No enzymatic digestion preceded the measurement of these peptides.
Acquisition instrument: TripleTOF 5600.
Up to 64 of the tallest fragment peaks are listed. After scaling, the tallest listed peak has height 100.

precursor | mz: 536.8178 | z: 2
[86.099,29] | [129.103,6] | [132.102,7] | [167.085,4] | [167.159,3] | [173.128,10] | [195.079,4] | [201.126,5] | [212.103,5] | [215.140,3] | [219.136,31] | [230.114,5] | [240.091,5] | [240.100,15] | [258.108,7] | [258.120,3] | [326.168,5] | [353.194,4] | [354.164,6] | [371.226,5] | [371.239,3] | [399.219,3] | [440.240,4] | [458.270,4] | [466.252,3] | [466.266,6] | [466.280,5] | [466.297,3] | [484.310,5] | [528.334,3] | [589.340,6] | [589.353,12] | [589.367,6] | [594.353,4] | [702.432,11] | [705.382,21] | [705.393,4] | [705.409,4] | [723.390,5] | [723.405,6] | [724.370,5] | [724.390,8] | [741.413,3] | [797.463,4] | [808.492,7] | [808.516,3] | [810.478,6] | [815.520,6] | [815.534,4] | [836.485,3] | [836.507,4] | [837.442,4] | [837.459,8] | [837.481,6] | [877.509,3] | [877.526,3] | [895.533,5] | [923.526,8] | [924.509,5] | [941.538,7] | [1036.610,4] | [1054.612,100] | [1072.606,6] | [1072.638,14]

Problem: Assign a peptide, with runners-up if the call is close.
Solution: QEIIKEISI - high

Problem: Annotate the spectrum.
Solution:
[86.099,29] immonium L/I | [129.103,6] ? | [132.102,7] y_1 | [167.085,4] ? | [167.159,3] ? | [173.128,10] ? | [195.079,4] ? | [201.126,5] y_2-H2O | [212.103,5] ? | [215.140,3] ? | [219.136,31] y_2 | [230.114,5] a_2 | [240.091,5] ? | [240.100,15] b_2-H2O | [258.108,7] b_2 | [258.120,3] ? | [326.168,5] ? | [353.194,4] ? | [354.164,6] b_3-NH3 | [371.226,5] internal IKE | [371.239,3] ? | [399.219,3] ? | [440.240,4] ? | [458.270,4] ? | [466.252,3] ? | [466.266,6] b_4-H2O | [466.280,5] ? | [466.297,3] ? | [484.310,5] internal EIIK | [528.334,3] ? | [589.340,6] ? | [589.353,12] y_5 | [589.367,6] ? | [594.353,4] b_5-H2O | [702.432,11] y_6 | [705.382,21] ? | [705.393,4] ? | [705.409,4] ? | [723.390,5] ? | [723.405,6] b_6-H2O | [724.370,5] ? | [724.390,8] b_6-NH3 | [741.413,3] b_6 | [797.463,4] ? | [808.492,7] ? | [808.516,3] ? | [810.478,6] ? | [815.520,6] y_7 | [815.534,4] ? | [836.485,3] b_7-H2O | [836.507,4] ? | [837.442,4] ? | [837.459,8] ? | [837.481,6] b_7-NH3 | [877.509,3] ? | [877.526,3] ? | [895.533,5] ? | [923.526,8] b_8-H2O | [924.509,5] b_8-NH3 | [941.538,7] b_8 | [1036.610,4] ? | [1054.612,100] ? | [1072.606,6] ? | [1072.638,14] ?